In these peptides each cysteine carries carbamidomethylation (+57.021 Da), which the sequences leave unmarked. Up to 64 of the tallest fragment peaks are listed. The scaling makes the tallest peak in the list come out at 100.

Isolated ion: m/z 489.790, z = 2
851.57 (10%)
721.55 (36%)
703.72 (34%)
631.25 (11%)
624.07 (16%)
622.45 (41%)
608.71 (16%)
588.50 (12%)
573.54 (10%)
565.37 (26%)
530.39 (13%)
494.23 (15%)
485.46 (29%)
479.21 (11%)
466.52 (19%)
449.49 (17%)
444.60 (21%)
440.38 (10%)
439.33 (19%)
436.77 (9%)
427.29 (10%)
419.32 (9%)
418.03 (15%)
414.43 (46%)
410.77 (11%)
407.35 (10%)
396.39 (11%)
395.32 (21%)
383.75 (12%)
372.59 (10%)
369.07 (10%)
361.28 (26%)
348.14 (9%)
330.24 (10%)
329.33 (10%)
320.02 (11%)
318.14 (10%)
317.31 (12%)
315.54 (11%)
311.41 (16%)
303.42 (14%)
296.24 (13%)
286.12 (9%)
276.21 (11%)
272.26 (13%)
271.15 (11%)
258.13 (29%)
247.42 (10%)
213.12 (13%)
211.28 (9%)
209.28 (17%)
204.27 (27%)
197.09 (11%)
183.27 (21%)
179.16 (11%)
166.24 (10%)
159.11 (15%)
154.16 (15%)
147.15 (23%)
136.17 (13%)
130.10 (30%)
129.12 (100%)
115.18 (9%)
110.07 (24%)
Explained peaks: imm. H (110.07), y1-H2O (129.12), y1 (147.15), b2 (159.11), y2 (204.27), b3 (258.13), y3 (317.31), a4 (329.33), y7²⁺ (361.28), y4 (414.43), y9²⁺ (439.33), y5 (485.46), b6 (565.37), y6 (622.45), y7 (721.55)
Suggested sequence: TGVVHAPIGK
Conf.: 0.99
Chemical formula: C44H75N13O12; Intensity explained: 42%; Source protein: Large ribosomal subunit protein uL1 (rplA, Q9RSS8); Position in protein: 169-178; Observed mass: 977.565 Da

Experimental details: Digestion: trypsin. Fragmentation was done with HCD. Fragments were measured at unit resolution, so match them within 0.5 m/z.